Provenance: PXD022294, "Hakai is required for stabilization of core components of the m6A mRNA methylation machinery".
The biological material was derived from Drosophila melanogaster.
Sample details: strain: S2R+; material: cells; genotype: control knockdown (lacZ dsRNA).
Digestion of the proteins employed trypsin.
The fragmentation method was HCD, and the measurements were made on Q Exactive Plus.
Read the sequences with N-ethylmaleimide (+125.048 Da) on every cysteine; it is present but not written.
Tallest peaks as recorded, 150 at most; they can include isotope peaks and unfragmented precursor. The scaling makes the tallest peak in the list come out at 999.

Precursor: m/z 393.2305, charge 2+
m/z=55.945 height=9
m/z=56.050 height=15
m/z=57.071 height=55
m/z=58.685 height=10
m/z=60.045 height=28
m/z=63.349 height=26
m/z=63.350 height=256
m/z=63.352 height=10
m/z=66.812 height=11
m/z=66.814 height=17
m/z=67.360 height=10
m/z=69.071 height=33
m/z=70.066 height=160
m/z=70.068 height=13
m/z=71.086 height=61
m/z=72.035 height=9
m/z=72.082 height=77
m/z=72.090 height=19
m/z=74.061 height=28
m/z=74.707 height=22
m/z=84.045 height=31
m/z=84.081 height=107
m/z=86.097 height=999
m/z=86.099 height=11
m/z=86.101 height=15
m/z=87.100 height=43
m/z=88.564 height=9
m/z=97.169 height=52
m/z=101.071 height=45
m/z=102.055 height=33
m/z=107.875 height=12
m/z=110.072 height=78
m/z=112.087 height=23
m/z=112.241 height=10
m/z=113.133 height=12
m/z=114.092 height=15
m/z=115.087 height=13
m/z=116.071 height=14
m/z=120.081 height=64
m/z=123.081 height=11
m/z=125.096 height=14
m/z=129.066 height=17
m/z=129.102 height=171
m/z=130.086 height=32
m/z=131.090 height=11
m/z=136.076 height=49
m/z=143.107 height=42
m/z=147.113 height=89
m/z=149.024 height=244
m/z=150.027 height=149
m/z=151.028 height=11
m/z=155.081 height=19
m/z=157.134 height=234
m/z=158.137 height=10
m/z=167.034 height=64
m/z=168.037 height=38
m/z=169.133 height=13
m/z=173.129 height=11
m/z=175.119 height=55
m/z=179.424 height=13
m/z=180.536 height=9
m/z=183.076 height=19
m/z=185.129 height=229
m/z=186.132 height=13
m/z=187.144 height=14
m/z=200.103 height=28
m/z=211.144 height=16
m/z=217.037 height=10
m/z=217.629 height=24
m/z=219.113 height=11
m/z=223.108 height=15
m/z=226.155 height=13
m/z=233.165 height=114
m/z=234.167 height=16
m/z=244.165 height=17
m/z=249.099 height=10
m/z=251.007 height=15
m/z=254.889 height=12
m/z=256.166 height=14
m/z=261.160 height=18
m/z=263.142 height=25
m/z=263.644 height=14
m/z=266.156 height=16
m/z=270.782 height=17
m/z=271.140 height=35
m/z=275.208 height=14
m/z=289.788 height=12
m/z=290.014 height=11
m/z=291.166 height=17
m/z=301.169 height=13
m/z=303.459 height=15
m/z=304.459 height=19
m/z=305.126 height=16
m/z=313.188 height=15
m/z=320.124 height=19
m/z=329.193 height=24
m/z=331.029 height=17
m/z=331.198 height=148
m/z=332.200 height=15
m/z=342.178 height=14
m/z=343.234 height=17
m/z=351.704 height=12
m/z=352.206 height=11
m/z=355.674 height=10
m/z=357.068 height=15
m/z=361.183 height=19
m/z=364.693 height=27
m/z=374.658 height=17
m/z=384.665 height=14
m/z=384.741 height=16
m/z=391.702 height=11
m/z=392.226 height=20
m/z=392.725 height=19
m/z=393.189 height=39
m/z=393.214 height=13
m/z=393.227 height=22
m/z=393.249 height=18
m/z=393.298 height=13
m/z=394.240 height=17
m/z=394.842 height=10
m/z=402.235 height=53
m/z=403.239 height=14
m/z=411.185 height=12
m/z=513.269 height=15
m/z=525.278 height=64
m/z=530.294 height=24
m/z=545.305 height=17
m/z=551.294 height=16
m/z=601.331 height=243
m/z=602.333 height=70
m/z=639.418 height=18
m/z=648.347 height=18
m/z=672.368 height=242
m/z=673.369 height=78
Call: IAAQAPSK - 99%
Molecular formula: C34H60N10O11
Calculated mass: 784.4443 Da
Error: +2.7 ppm
Explained intensity: 53%
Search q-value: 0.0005
Source protein: Protein slender lobes (sle, Q8INM3)
Residues: 1215-1222
Organism: Drosophila melanogaster
Residues whose order the peaks leave open: P6-S7
Identified fragments:
86.097 → L/I immonium
601.331 → y6
672.368 → y7
157.134 → a2
185.129 → b2
129.102 → y1-H2O
70.066 → P immonium
331.198 → y3
84.081 → K-NH3 immonium
147.113 → y1
673.369 → y7 iso1
602.333 → y6 iso1
402.235 → y4
101.071 → Q immonium
87.100 → L/I immonium iso1
271.140 → int(AAQ)
130.086 → y1-NH3
84.045 → Q-NH3 immonium
60.045 → S immonium
200.103 → int(AQ)
530.294 → y5
393.227 → p(2+)
513.269 → y5-NH3
313.188 → y3-H2O
332.200 → y3 iso1
342.178 → int(AAQA)
403.239 → y4 iso1
256.166 → b3
186.132 → b2 iso1
301.169 → y6(2+)
158.137 → a2 iso1